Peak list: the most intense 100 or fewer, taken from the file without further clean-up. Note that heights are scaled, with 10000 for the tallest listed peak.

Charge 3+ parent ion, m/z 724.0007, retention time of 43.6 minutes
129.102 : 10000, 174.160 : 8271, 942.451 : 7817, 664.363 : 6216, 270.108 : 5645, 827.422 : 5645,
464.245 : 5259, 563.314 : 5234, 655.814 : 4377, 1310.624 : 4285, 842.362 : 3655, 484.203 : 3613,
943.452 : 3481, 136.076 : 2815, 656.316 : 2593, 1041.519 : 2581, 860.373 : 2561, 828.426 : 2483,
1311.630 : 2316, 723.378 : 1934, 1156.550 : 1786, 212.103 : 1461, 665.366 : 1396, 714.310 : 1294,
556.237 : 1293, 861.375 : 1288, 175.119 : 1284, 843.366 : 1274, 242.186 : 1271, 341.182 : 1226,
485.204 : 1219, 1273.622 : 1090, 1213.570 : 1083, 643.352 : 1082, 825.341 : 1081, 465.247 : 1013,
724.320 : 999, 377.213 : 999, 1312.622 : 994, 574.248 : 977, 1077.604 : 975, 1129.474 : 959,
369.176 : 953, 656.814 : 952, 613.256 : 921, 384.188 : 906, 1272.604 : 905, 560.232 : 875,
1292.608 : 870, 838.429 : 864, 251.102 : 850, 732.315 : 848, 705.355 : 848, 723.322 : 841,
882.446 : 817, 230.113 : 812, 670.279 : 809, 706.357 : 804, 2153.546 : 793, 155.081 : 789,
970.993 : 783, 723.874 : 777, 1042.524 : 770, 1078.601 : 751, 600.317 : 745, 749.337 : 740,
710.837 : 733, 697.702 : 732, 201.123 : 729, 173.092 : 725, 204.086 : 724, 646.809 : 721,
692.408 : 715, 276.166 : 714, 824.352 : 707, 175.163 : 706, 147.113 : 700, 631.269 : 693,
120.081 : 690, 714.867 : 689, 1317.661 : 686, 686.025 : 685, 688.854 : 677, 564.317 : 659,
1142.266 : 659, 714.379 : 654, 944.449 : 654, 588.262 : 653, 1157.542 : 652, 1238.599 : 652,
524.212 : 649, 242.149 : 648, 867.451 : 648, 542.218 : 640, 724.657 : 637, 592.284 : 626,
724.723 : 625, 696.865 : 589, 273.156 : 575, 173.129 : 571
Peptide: ATGATGDGTQPGDVDYTVSTTR
Estimated confidence: almost certain
Not ruled out: none close
Elemental formula: C88H140N26O38
Calculated monoisotopic mass: 2168.9822 Da
Share of listed intensity explained: 65%
Bonds covered: 17 of 21
Observed mass: 2168.980 Da
What each peak is:
imm. Y: 136.076
b2-H2O: 155.081
b2: 173.092
internal-TV-CO: 173.129
y1: 175.119
internal-TV: 201.123
b3-H2O: 212.103
b3: 230.113
internal-PGD: 270.108
y5-H2O++: 273.156
y2: 276.166
internal-PGDV: 369.176
y3: 377.213
b5-H2O: 384.188
y4: 464.245
y4 isotope: 465.247
internal-PGDVD: 484.203
internal-PGDVD isotope: 485.204
b7-H2O: 556.237
y5: 563.314
y5 isotope: 564.317
b7: 574.248
b8-H2O: 613.256
b8: 631.269
y12-H2O++: 646.809
y12++: 655.814
y12++ isotope: 656.316
y12++ 2nd isotope: 656.814
y6: 664.363
y6 isotope: 665.366
y13-H2O++: 710.837
b9-H2O: 714.310
b9: 732.315
y7: 827.422
y7 isotope: 828.426
b10-H2O: 842.362
b10-H2O isotope: 843.366
b10: 860.373
b10 isotope: 861.375
y8: 942.451
y8 isotope: 943.452
y8 2nd isotope: 944.449
y9: 1041.519
y9 isotope: 1042.524
b13: 1129.474
y10: 1156.550
y11: 1213.570
y12-H2O: 1292.608
y12: 1310.624
y12 isotope: 1311.630
y12 2nd isotope: 1312.622

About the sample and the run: Protease used: trypsin. Mass spectrometer used: Q Exactive HF.